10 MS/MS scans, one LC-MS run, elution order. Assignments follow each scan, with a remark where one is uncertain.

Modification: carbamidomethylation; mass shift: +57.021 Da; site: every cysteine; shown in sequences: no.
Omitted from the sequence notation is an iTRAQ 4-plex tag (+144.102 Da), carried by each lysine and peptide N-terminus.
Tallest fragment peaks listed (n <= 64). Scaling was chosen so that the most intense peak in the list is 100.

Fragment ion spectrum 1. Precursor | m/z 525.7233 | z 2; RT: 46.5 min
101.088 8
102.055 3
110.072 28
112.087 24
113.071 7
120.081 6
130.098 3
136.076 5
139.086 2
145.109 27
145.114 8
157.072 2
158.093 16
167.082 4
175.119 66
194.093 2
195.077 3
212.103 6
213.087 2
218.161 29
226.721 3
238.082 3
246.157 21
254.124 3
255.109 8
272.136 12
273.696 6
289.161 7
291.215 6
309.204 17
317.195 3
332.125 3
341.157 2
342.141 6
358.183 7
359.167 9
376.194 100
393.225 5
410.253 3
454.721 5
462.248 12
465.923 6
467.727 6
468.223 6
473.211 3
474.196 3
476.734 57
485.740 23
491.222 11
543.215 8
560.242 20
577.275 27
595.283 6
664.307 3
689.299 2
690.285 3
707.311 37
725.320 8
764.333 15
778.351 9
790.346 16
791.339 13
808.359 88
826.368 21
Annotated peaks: 175.119 y1 +R, 289.161 y2 +N, 376.194 y3 +S, 491.222 y4 +D, 246.157 b1 +T, 393.225 b2 +F, 158.093 y1-NH3, 272.136 y2-NH3, 358.183 y3-H2O, 359.167 y3-NH3, 473.211 y4-H2O, 474.196 y4-NH3, 560.242 y5-H3PO4, 707.311 y6-H3PO4, 462.248 b3-H3PO4, 577.275 b4-H3PO4, 664.307 b5-H3PO4, 778.351 b6-H3PO4, 218.161 a1, 476.734 p-H3PO4++, 112.087 imm(R-NH3), 120.081 imm(F), 145.109 cleaved tag
First choice: TFS[+79.9663]DSNR
Probability: 0.99
Alternative assignments: none close
Source protein: Tyrosine-protein phosphatase non-receptor type 13 (Ptpn13, Q64512); Order not shown by the fragments: none

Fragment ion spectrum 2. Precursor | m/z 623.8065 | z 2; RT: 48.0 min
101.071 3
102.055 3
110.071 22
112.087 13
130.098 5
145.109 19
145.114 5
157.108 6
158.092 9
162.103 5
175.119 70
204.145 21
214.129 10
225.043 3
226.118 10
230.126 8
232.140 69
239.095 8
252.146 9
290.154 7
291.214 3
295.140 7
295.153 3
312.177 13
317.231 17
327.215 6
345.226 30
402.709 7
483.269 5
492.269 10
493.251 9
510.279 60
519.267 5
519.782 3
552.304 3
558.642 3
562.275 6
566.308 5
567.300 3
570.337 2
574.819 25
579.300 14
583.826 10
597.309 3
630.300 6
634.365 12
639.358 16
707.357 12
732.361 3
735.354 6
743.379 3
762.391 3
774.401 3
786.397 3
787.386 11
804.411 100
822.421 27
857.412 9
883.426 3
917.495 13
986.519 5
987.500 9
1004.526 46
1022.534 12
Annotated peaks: 175.119 y1 +R, 312.177 y2 +H, 510.279 y4 +PT, 232.140 b1 +S, 345.226 b2 +L, 570.337 b4 +PQ, 157.108 y1-H2O, 158.092 y1-NH3, 295.153 y2-NH3, 492.269 y4-H2O, 493.251 y4-NH3, 579.300 y5-H3PO4, 290.154 y5-H3PO4++, 707.357 y6-H3PO4, 804.411 y7-H3PO4, 402.709 y7-H3PO4++, 917.495 y8-H3PO4, 327.215 b2-H2O, 639.358 b5-H3PO4, 204.145 a1, 317.231 a2, 574.819 p-H3PO4++, 226.118 PQ internal, 101.071 imm(Q), 110.071 imm(H), 112.087 imm(R-NH3), 145.109 cleaved tag
First choice: SLPQS[+79.9663]PTHR
Probability: 0.99
Alternative assignments: none close
Source protein: Caskin-1 (Caskin1, Q6P9K8); Order not shown by the fragments: P3-Q4, P6-T7

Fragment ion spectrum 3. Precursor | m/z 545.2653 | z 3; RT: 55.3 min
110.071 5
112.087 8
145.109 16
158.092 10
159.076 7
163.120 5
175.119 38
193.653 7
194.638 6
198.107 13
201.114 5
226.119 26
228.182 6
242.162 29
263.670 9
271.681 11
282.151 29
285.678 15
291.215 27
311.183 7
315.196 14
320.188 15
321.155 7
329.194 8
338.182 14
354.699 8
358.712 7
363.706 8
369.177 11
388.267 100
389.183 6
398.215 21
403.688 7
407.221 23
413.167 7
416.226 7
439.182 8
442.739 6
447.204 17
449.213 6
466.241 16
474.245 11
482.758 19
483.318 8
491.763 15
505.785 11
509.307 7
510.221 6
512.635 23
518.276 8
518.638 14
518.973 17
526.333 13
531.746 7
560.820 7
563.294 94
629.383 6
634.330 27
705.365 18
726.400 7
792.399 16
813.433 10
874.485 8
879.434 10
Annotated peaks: 175.119 y1 +R, 338.182 y2 +Y, 466.241 y3 +Q, 563.294 y4 +P, 282.151 y4++, 634.330 y5 +A, 705.365 y6 +A, 792.399 y7 +S, 879.434 y8 +S, 158.092 y1-NH3, 321.155 y2-NH3, 449.213 y3-NH3, 483.318 b3-H3PO4, 242.162 b3-H3PO4++, 285.678 b4-H3PO4++, 329.194 b5-H3PO4++, 369.177 b5-H2O++, 416.226 b7-H3PO4++, 389.183 PQY internal, 112.087 imm(R-NH3), 145.109 cleaved tag
First choice: RLS[+79.9663]SSSSAAPQYR
Probability: 0.90
Alternative assignments: RLSS[+79.9663]SSSAAPQYR, 0.05
The peaks do not settle the modification site.
Source protein: Protein Shroom3 (Shroom3, Q9QXN0); Order not shown by the fragments: R1-S5

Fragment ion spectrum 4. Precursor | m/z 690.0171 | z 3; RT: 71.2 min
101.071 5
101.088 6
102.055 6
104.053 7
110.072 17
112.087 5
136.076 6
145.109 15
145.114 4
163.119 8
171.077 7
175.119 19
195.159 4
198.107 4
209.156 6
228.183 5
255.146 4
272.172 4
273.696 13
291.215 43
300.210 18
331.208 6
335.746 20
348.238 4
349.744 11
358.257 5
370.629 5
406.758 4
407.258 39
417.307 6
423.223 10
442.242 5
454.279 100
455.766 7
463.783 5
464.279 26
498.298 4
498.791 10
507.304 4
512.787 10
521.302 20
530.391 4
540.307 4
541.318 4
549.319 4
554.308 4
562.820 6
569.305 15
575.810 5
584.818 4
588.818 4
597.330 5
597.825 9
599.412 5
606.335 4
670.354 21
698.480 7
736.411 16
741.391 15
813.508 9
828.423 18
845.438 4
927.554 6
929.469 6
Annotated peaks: 291.215 y1 +K, 454.279 y2 +Y, 569.305 y3 +D, 670.354 y4 +T, 741.391 y5 +A, 828.423 y6 +S, 929.469 y7 +T, 417.307 b1 +K, 209.156 b1++, 530.391 b2 +L, 599.412 b3-H3PO4, 300.210 b3-H3PO4++, 698.480 b4-H3PO4, 349.744 b4-H3PO4++, 813.508 b5-H3PO4, 407.258 b5-H3PO4++, 927.554 b6-H3PO4, 464.279 b6-H3PO4++, 521.302 b7-H3PO4++, 136.076 imm(Y), 145.109 cleaved tag
First choice: KLS[+79.9663]VDNNTSATDYK
Probability: 0.99
Alternative assignments: none close
Source protein: Supervillin (Svil, Q8K4L3); Order not shown by the fragments: S3-N7

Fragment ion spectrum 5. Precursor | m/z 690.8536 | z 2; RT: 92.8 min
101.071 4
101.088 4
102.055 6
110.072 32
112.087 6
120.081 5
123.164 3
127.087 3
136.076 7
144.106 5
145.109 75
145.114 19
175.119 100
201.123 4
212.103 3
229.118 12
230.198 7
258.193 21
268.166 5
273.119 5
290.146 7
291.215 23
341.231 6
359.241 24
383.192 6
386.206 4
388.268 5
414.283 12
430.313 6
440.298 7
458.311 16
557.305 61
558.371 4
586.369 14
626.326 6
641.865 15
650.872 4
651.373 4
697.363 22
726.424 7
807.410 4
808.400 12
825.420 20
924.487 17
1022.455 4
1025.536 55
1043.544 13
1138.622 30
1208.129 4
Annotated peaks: 175.119 y1 +R, 290.146 y2 +D, 557.305 y5 +PGL, 258.193 b1 +I, 359.241 b2 +T, 458.311 b3 +V, 586.369 b4 +Q, 273.119 y2-NH3, 386.206 y3-NH3, 626.326 y6-H3PO4, 697.363 y7-H3PO4, 825.420 y8-H3PO4, 924.487 y9-H3PO4, 1025.536 y10-H3PO4, 341.231 b2-H2O, 440.298 b3-H2O, 726.424 b6-H3PO4, 230.198 a1, 430.313 a3, 558.371 a4, 641.865 p-H3PO4++, 201.123 TV internal, 229.118 LD internal, 268.166 PGL internal, 383.192 PGLD internal, 101.071 imm(Q), 112.087 imm(R-NH3), 145.109 cleaved tag
First choice: ITVQAS[+79.9663]PGLDR
Probability: 0.99
Alternative assignments: none close
Source protein: Mitogen-activated protein kinase kinase kinase 11 (Map3k11, Q80XI6); Order not shown by the fragments: A5-S6, P7-L9

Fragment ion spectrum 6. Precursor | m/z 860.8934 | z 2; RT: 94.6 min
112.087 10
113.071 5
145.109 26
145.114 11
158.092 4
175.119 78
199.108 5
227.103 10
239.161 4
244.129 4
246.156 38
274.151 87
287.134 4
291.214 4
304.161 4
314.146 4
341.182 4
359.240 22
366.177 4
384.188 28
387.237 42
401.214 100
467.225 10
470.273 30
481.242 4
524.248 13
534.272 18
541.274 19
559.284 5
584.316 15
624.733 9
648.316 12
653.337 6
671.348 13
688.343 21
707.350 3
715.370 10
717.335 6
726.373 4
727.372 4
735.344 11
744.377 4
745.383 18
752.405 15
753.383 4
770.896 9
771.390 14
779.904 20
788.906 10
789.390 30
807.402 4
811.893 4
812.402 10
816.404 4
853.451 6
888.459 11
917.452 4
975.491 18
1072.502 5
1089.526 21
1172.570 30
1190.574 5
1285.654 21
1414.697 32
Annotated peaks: 175.119 y1 +R, 304.161 y2 +E, 401.214 y3 +P, 274.151 b1 +E, 387.237 b2 +I, 534.272 b3 +M[+15.9949], 648.316 b4 +N, 735.344 b5 +S, 158.092 y1-NH3, 287.134 y2-NH3, 384.188 y3-NH3, 541.274 y5-H3PO4, 688.343 y6-H3PO4, 789.390 y7-H3PO4, 888.459 y8-H3PO4, 975.491 y9-H3PO4, 1089.526 y10-H3PO4, 470.273 b3-CH4SO, 584.316 b4-CH4SO, 671.348 b5-CH4SO, 717.335 b5-H2O, 816.404 b6-H2O, 917.452 b7-H2O, 246.156 a1, 359.240 a2, 707.350 a5, 811.893 p-H3PO4++, 199.108 PE-CO internal, 227.103 PE internal, 112.087 imm(R-NH3), 145.109 cleaved tag
First choice: EIM[+15.9949]NSVTFGT[+79.9663]PER
Probability: 0.95
Alternative assignments: EIM[+15.9949]NSVT[+79.9663]FGTPER, 0.05
The peaks do not settle the modification site.
Source protein: Transcription factor SOX-6 (Sox6, P40645); Order not shown by the fragments: V6-T10

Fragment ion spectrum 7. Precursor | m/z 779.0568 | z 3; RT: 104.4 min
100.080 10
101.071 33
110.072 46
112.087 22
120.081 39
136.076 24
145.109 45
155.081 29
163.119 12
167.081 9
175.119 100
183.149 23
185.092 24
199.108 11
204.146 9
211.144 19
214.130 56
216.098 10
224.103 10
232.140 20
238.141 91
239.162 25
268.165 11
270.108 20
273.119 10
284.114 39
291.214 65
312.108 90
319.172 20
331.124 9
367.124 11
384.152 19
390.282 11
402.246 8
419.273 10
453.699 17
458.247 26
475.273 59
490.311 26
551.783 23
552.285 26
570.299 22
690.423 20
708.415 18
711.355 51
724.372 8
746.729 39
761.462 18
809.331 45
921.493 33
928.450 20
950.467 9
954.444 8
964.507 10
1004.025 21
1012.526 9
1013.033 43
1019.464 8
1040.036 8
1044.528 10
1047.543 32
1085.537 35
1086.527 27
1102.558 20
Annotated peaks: 175.119 y1 +R, 475.273 y4 +GSR, 238.141 y4++, 1102.558 y10, 551.783 y10++, 1012.526 y21++, 312.108 b1 +S[+79.9663], 809.331 b8, 1019.464 b10 +PL, 458.247 y4-NH3, 1085.537 y10-NH3, 711.355 b8-H3PO4, 921.493 b10-H3PO4, 284.114 a1, 268.165 GPL internal, 273.119 SGGA internal, 101.071 imm(Q), 112.087 imm(R-NH3), 145.109 cleaved tag, 552.285 y10++ isotope
First choice: S[+79.9663]PSGGAAGPLLTPSQSLDGSRR
Probability: 0.90
Alternative assignments: none close
Source protein: BTB/POZ domain-containing protein KCTD12 (Kctd12, Q6WVG3); Order not shown by the fragments: P2-G8, P9-L10, L11-T12, P13-D18, G19-R21

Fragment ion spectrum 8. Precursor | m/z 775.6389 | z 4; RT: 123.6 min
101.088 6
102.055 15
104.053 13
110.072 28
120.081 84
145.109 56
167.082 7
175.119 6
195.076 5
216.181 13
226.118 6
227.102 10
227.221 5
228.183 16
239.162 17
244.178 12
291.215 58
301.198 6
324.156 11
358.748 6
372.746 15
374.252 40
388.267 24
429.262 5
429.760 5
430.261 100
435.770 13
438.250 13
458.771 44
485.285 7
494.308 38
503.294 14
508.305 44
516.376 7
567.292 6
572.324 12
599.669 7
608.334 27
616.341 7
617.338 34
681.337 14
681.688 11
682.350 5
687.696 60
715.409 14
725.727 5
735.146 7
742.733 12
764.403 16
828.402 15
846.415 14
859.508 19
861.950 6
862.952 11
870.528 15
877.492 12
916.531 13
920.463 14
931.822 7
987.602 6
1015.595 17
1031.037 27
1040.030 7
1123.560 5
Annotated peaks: 291.215 y1 +K, 438.250 y2 +M[+15.9949], 567.292 y3 +E, 681.337 y4 +N, 828.402 y5 +F, 244.178 b1 +V, 372.746 b4++ +VKE, 859.508 b5 +D, 430.261 b5++, 916.531 b6 +G, 458.771 b6++, 1015.595 b7 +V, 508.305 b7++, 374.252 y2-CH4SO, 503.294 y3-CH4SO, 617.338 y4-CH4SO, 764.403 y5-CH4SO, 877.492 y6-CH4SO, 1123.560 y8-CH4SO, 608.334 b9-H3PO4++, 1031.037 b15-H3PO4++, 216.181 a1, 987.602 a7, 227.102 PE internal, 616.341 VKED internal, 846.415 PEKTMD internal, 102.055 imm(E), 104.053 imm(M), 120.081 imm(F), 145.109 cleaved tag
First choice: VVKEDGVMS[+79.9663]PEKTMDIFNEM[+15.9949]K
Probability: 0.90
Alternative assignments: VVKEDGVMSPEKT[+79.9663]MDIFNEM[+15.9949]K, 0.10
The peaks do not settle the modification site.
Source protein: Reticulon-4 (Rtn4, Q99P72); Order not shown by the fragments: V2-E4, M8-I16

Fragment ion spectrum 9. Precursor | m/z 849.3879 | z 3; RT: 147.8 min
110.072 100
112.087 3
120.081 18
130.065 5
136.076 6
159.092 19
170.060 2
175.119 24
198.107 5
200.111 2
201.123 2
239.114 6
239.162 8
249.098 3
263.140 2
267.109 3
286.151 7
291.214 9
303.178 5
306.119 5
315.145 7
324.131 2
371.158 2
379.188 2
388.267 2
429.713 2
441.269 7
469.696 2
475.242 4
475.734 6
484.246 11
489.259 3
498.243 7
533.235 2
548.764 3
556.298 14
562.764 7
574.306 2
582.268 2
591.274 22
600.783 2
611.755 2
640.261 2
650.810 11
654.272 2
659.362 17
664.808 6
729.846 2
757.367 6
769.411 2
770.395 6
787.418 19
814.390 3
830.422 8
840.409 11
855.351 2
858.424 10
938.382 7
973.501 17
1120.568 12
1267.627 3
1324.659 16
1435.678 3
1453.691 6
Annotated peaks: 175.119 y1 +R, 303.178 y2 +Q, 489.259 y3 +W, 659.362 y5 +GL, 787.418 y6 +Q, 973.501 y7 +W, 1120.568 y8 +F, 1267.627 y9 +F, 1324.659 y10 +G, 1453.691 y11 +E, 654.272 b4, 371.158 b5++ +S, 855.351 b6 +N, 611.755 b9++ +THE, 640.261 b10++ +G, 286.151 y2-NH3, 770.395 y6-NH3, 1435.678 y11-H2O, 441.269 b3-H3PO4, 556.298 b4-H3PO4, 757.367 b6-H3PO4, 379.188 b6-H3PO4++, 858.424 b7-H3PO4, 938.382 b7-H2O, 429.713 b7-H3PO4++, 469.696 b7-H2O++, 498.243 b8-H3PO4++, 562.764 b9-H3PO4++, 591.274 b10-H3PO4++, 664.808 b11-H3PO4++, 239.114 TH internal, 249.098 HE-H2O internal, 267.109 HE internal, 306.119 HEG-H2O internal, 315.145 WQ internal, 324.131 HEG internal, 110.072 imm(H), 112.087 imm(R-NH3), 120.081 imm(F), 159.092 imm(W)
First choice: RAS[+79.9663]DSNTHEGFFWQGLWQR
Probability: 0.85
Alternative assignments: RASDS[+79.9663]NTHEGFFWQGLWQR, 0.15
The peaks do not settle the modification site.
Source protein: F-box only protein 6 (Fbxo6, Q9QZN4); Order not shown by the fragments: R1-D4, T7-H8, G15-L16

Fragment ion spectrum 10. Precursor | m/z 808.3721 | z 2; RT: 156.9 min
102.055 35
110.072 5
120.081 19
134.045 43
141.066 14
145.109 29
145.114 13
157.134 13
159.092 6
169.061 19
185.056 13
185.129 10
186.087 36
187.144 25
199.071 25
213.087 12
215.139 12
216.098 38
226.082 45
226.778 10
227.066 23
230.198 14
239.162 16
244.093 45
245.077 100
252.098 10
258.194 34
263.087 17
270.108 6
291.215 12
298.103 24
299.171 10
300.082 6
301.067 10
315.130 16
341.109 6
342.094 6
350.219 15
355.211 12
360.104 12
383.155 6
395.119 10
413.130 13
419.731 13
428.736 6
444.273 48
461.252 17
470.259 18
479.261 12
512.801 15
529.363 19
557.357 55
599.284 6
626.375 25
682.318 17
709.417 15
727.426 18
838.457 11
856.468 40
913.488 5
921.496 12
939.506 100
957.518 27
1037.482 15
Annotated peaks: 134.045 y1 +D, 263.087 y2 +E, 258.194 b1 +I, 444.273 b2 +W, 557.357 b3 +L, 245.077 y2-H2O, 360.104 y3-NH3, 626.375 b4-H3PO4, 727.426 b5-H3PO4, 856.468 b6-H3PO4, 957.518 b7-H3PO4, 1037.482 b7-H2O, 230.198 a1, 529.363 a3, 299.171 LAN internal, 315.130 ANE internal, 102.055 imm(E), 159.092 imm(W), 145.109 cleaved tag
First choice: IWLS[+79.9663]TETLANED
Probability: 0.70
Alternative assignments: IWLST[+79.9663]ETLANED, 0.30
The peaks do not settle the modification site.
Source protein: Myotubularin-related protein 10 (Mtmr10, Q7TPM9)

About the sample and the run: This one is from Mus musculus. Sample details: material: primary astrocytes; extract: singly phosphorylated peptides; fraction: 2. Proteolytic enzyme: trypsin. The data come from Q Exactive.